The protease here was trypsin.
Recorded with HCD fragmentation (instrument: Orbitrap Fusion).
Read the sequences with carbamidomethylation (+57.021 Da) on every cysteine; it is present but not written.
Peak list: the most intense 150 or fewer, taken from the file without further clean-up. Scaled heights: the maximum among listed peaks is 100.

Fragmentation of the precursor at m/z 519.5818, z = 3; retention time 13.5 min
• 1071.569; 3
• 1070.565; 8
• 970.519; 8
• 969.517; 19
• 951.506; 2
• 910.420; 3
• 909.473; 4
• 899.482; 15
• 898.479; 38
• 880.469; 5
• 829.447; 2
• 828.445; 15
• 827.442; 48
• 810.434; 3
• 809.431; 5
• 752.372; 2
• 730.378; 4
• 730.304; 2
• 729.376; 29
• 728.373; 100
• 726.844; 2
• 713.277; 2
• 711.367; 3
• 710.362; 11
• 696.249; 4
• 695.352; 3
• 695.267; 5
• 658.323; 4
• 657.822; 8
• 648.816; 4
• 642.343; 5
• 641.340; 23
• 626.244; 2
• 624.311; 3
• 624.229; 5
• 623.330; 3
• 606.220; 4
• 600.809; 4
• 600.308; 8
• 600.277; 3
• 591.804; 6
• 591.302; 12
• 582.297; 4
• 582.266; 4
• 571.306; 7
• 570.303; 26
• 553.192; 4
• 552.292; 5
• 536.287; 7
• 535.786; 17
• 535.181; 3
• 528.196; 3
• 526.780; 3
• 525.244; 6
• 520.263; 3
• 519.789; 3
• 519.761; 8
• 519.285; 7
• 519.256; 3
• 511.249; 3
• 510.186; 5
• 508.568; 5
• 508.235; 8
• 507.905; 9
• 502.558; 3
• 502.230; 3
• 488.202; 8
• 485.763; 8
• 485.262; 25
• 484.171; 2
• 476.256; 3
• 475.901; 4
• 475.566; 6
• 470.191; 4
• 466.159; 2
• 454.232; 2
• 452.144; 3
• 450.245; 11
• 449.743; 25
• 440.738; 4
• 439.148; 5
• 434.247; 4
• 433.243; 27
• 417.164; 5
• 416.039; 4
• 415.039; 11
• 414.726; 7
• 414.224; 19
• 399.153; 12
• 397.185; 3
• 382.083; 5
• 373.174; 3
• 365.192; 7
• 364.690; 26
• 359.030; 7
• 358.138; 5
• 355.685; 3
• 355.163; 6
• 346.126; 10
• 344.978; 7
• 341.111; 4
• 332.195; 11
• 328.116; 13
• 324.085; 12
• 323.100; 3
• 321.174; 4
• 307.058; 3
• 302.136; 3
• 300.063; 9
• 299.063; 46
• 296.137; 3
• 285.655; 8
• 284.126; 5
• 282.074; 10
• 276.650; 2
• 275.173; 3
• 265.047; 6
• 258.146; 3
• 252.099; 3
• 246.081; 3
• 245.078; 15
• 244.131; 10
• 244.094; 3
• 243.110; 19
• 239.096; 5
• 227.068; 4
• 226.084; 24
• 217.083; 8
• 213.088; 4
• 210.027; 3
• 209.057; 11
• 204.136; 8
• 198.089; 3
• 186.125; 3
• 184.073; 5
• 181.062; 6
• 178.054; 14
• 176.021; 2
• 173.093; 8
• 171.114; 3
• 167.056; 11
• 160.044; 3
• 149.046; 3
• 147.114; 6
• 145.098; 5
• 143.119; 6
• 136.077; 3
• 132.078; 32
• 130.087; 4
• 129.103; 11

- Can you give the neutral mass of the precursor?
  The value is 1555.724 Da, the product of (m/z − 1.00728) and 3.

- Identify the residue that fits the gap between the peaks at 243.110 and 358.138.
  Between the peaks lies a gap of 115.028, matching aspartate (D), for which the residue mass is 115.027.

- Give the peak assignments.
  147.114 y1 +K; 204.136 y2 +G; 275.173 y3 +A; 332.195 y4 +G; 433.243 y5 +T; 570.303 y6 +H; 285.655 y6++; 641.340 y7 +A; 321.174 y7++; 728.373 y8 +S; 364.690 y8++; 827.442 y9 +V; 414.224 y9++; 898.479 y10 +A; 449.743 y10++; 969.517 y11 +A; 485.262 y11++; 1070.565 y12 +T; 535.786 y12++; 600.308 y13++ +E; 657.822 y14++ +D; 243.110 b2 +NQ; 358.138 b3 +D; 730.304 b7; 129.103 y1-H2O; 130.087 y1-NH3; 186.125 y2-H2O; 258.146 y3-NH3; 552.292 y6-H2O; 276.650 y6-H2O++; 623.330 y7-H2O; 624.311 y7-NH3; 710.362 y8-H2O; 355.685 y8-H2O++; 809.431 y9-H2O; 880.469 y10-H2O; 440.738 y10-H2O++; 951.506 y11-H2O; 476.256 y11-H2O++; 526.780 y12-H2O++; 591.302 y13-H2O++; 648.816 y14-H2O++; 226.084 b2-NH3; 341.111 b3-NH3; 713.277 b7-NH3; 143.119 int. AV-CO; 145.098 int. TA-CO; 171.114 int. AV; 173.093 int. TA; 217.083 int. DE-CO; 227.068 int. DE-H2O; 244.094 int. QD; 244.131 int. TAA; 245.078 int. DE; 284.126 int. ETA-H2O; 296.137 int. SAH; 302.136 int. ETA; 328.116 int. DET-H2O; 346.126 int. DET; 373.174 int. ETAA; 397.185 int. SAHT; 417.164 int. DETA; 246.081 int. DE M+1; 365.192 y8++ M+1; 414.726 y9++ M+1; 434.247 y5 M+1; 450.245 y10++ M+1; 485.763 y11++ M+1; 536.287 y12++ M+1; 571.306 y6 M+1; 591.804 y13-H2O++ M+1; 600.809 y13++ M+1; 642.343 y7 M+1; 658.323 y14++ M+1; 711.367 y8-H2O M+1; 729.376 y8 M+1; 730.378 y8 M+2; 810.434 y9-H2O M+1; 828.445 y9 M+1; 829.447 y9 M+2; 899.482 y10 M+1; 970.519 y11 M+1; 1071.569 y12 M+1

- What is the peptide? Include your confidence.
  NQDETAAVSAHTGAGK, probability 0.99

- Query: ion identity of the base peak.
  The peak at m/z 728.373 belongs to y8, i.e. the last 8 residues (SAHTGAGK), charge 1+.

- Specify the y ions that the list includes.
  y1, y2, y3, y4, y5, y6, y7, y8, y9, y10, y11, y12, y13 and y14.

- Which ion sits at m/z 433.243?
  The ion y5 accounts for m/z 433.243: the last 5 residues (TGAGK), charge 1+.

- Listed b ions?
  b2, b3 and b7.